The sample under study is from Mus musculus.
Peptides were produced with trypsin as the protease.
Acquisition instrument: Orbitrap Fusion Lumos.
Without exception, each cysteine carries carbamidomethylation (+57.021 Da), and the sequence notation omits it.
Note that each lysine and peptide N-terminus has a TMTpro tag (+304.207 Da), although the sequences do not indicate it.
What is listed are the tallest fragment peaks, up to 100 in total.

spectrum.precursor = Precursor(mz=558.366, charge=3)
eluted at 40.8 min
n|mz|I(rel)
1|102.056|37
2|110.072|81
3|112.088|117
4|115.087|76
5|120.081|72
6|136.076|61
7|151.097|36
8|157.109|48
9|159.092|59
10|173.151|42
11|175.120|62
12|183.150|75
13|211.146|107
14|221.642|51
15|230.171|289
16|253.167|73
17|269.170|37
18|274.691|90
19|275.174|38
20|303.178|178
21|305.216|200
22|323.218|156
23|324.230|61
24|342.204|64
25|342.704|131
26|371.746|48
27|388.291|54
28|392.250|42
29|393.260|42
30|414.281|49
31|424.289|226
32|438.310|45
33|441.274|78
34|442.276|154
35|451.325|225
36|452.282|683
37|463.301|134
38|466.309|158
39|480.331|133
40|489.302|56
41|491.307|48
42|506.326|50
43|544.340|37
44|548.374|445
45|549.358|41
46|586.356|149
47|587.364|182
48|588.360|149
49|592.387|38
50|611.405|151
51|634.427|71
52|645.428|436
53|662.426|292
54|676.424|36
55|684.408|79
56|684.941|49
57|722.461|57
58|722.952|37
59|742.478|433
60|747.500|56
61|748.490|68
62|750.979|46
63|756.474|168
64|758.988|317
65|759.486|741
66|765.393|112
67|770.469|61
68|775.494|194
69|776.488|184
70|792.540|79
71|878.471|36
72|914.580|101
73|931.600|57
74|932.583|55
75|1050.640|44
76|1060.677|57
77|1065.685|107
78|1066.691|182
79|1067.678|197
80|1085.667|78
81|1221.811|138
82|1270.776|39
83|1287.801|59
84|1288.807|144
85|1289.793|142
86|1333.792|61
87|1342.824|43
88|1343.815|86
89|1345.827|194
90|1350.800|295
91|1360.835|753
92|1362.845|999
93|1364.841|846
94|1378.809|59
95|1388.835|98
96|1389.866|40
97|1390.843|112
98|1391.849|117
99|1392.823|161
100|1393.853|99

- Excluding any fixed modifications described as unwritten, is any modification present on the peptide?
  Modifications to report: none.

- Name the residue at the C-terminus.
  K, lysine.

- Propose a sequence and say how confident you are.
  FPLLRPPPK
Reliability: high, 99%

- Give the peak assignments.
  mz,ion
452.282,b1
548.374,y2
645.428,y3
742.478,y4
662.426,b3
424.289,a1
451.325,y1
305.216,cleaved tag
775.494,b4
466.309,b5++
323.218,y3++
611.405,y8++
1221.811,y8
480.331,PLLR internal
112.088,imm(R-NH3)
914.580,b5-NH3
274.691,y2++
441.274,y5-NH3++
120.081,imm(F)
634.427,a3
324.230,PLL internal
931.600,b5
506.326,y6++
371.746,y4++